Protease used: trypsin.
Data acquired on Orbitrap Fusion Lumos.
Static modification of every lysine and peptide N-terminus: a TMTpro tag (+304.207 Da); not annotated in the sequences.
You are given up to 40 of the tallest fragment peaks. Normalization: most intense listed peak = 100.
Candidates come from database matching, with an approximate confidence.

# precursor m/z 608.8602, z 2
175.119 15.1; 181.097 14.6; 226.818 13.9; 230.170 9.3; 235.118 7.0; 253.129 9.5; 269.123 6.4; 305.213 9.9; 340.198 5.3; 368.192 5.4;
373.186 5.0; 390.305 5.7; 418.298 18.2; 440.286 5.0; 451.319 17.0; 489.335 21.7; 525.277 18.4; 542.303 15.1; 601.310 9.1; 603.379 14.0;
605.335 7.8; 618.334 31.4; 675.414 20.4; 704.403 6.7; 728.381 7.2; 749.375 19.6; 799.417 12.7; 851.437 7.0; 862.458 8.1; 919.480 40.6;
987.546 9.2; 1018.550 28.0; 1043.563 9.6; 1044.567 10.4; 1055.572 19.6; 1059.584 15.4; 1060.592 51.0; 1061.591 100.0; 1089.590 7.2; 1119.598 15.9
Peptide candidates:
1) LAWPGNVR - 98%
Formula: C50[13C]7H90N14[15N]2O13
Monoisotopic mass: 1215.7049 Da
Mass error: +0.8 ppm
Explained intensity: 24%
Backbone bonds with an ion: 4 of 7
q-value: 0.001
Observed mass: 1215.706 Da
Fragment annotation: 175.119 (y1), 542.303 (y5), 728.381 (y6), 799.417 (y7), 418.298 (b1), 489.335 (b2), 675.414 (b3), 525.277 (y5-17), 390.305 (a1), 269.123 (int. PGN), 368.192 (int. PGNV), 305.213 (cleaved tag)